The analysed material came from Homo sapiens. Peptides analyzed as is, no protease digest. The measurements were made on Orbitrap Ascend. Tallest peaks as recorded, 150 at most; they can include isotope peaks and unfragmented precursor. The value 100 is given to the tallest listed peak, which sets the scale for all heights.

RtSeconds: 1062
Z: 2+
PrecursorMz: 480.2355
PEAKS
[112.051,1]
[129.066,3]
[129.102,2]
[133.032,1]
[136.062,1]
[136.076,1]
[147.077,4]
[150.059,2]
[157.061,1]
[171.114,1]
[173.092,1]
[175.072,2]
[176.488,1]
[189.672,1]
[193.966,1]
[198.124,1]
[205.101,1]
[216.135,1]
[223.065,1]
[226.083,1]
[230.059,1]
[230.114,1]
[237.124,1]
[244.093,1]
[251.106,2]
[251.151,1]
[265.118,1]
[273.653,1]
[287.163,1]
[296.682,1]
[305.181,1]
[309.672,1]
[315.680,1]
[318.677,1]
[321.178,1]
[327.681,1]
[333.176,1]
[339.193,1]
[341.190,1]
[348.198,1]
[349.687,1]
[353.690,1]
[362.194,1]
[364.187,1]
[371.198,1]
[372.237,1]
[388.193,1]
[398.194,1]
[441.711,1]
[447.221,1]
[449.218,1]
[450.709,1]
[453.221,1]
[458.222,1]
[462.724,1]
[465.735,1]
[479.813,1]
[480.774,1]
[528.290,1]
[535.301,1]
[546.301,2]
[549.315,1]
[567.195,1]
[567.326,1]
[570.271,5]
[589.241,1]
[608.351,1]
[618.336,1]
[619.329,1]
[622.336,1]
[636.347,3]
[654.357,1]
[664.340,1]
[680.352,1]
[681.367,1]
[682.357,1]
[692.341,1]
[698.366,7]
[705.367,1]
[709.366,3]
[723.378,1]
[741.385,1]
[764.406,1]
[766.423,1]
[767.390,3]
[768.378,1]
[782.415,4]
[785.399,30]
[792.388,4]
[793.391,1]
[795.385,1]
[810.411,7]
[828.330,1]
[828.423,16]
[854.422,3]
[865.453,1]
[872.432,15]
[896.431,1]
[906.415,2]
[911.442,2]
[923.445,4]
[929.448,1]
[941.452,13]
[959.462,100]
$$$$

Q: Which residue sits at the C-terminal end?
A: Methionine, i.e. M.

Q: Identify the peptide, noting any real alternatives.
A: SSSKRYTM, secure, 99%

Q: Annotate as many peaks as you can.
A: 136.076 [Y immonium] | 147.077 [a2] | 150.059 [y1] | 157.061 [b2-H2O] | 175.072 [b2] | 244.093 [b3-H2O] | 251.106 [y2] | 273.653 [b5^2] | 349.687 [y5^2] | 372.237 [int. SKR] | 528.290 [b5-H2O] | 535.301 [int. SKRY] | 546.301 [b5] | 549.315 [int. KRYT] | 570.271 [y4] | 680.352 [y5-H2O] | 681.367 [a6] | 692.341 [b6-NH3] | 698.366 [y5] | 709.366 [b6] | 767.390 [y6-H2O] | 768.378 [y6-NH3] | 782.415 [a7] | 785.399 [y6] | 810.411 [b7] | 854.422 [y7-H2O] | 872.432 [y7] | 959.462 [parent]

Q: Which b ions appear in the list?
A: b2, b5, b6 and b7.

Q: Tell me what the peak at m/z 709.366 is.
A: The ion b6 accounts for m/z 709.366: the first 6 residues (SSSKRY), charge 1+.

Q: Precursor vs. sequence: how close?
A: Error +2.3 ppm vs. calculated m/z 480.2344.

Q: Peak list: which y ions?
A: y1, y2, y4, y5, y6 and y7.